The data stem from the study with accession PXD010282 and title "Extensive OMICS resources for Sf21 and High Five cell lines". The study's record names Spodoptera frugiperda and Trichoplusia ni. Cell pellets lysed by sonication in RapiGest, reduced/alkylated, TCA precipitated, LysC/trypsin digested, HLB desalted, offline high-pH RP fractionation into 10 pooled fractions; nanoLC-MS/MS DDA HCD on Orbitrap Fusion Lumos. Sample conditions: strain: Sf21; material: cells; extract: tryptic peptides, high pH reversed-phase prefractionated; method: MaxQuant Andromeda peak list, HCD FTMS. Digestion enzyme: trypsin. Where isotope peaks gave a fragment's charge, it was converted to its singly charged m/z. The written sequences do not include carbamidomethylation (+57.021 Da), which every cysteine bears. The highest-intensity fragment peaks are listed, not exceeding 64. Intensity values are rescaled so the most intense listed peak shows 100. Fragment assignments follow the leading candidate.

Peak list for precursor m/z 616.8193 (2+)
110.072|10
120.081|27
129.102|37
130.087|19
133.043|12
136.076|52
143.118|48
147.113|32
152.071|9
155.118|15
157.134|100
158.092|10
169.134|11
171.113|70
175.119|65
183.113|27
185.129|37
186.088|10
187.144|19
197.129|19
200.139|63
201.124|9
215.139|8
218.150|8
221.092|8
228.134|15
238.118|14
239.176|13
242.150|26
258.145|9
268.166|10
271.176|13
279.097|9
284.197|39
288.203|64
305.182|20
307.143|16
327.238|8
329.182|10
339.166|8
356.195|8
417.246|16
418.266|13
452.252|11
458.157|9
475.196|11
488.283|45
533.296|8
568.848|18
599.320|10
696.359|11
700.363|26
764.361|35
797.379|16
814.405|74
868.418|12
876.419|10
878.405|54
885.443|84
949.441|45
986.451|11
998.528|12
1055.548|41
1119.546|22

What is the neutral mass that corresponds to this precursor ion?
1231.624 Da, from (m/z − 1.00728) × 2.

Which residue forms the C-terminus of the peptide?
Arginine (R)

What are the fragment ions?
143.118 = a2+; 158.092 = y1-NH3+; 171.113 = b2+; 175.119 = y1+; 242.150 = int. GLA; 271.176 = y2-NH3+; 284.197 = b3+; 288.203 = y2+; 356.195 = int. GLAN; 417.246 = y3+; 452.252 = b5-NH3+; 488.283 = y4+; 599.320 = y5-H2O+; 700.363 = y6-CH4SO+; 764.361 = y6+; 814.405 = y7-CH4SO+; 878.405 = y7+; 885.443 = y8-CH4SO+; 949.441 = y8+; 998.528 = y9-CH4SO+; 1055.548 = y10-CH4SO+; 1119.546 = y10+

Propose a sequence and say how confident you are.
IGLANM[+15.9949]EAELR (0.99)

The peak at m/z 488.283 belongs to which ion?
The peak at m/z 488.283 is the ion y4+, which here means the last 4 residues (AELR), charge 1+.

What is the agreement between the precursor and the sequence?
With a calculated m/z of 616.8188, the error comes to +0.8 ppm.

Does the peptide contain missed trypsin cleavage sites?
Zero.